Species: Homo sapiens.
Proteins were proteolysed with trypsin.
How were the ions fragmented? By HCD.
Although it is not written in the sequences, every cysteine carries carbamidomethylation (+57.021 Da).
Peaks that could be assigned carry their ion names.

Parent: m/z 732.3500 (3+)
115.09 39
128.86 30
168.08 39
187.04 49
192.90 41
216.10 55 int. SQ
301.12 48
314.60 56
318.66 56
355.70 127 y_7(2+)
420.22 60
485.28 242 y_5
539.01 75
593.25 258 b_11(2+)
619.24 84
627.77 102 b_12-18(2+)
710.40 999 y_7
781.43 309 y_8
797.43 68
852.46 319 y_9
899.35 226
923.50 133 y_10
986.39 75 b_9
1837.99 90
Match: (ac)-MSHPSGPYSQASAAAPQPAAAR (90%)
Calculated monoisotopic mass: 2194.0226 Da
Precursor error: +2.6 ppm
Share of listed intensity explained: 73%
Bonds covered: 7 of 21
Source protein: Rabphilin-3A (RPH3A, Q9Y2J0)
Order not fixed by the main ion series: M1-S9, Q10-A11, P16-Q17, P18-R22